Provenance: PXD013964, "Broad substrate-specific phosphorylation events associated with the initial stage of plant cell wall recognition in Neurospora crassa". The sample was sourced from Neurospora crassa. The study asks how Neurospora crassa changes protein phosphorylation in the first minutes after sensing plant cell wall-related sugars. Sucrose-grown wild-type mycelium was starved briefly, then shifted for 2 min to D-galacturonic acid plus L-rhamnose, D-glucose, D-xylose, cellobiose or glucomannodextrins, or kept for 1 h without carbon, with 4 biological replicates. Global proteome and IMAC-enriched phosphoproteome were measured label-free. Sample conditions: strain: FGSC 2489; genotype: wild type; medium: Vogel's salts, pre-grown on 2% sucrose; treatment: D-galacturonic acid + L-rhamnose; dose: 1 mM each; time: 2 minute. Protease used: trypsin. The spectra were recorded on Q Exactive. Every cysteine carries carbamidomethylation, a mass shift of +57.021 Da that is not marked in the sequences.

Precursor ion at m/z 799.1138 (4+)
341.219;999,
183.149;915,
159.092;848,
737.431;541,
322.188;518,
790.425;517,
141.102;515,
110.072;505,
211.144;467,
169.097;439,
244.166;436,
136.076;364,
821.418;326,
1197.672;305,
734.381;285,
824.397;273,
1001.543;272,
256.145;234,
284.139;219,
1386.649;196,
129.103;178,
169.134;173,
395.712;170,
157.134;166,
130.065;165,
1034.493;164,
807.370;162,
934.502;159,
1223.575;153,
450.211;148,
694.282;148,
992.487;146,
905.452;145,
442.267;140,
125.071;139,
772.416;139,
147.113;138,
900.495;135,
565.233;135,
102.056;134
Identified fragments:
mz,ion
102.056,imm(E)
110.072,imm(H)
129.103,y1-H2O
136.076,imm(Y)
141.102,a2
147.113,y1
159.092,imm(W)
169.097,b2
244.166,y2
256.145,internal PW-CO
284.139,internal PW
341.219,y3
395.712,y7++
442.267,y4
450.211,internal PNHT
772.416,y7-H2O
790.425,y7
905.452,y8
1034.493,y9
ID: APWSMDDNLVHCSYEAGILEDPNHTPPK
Confidence: 90%
PTMs: only the fixed ones
Monoisotopic mass: 3192.4281 Da
Matched intensity: 53%
Bonds covered: 8 of 27
Organism: Neurospora crassa
Observed mass: 3192.426 Da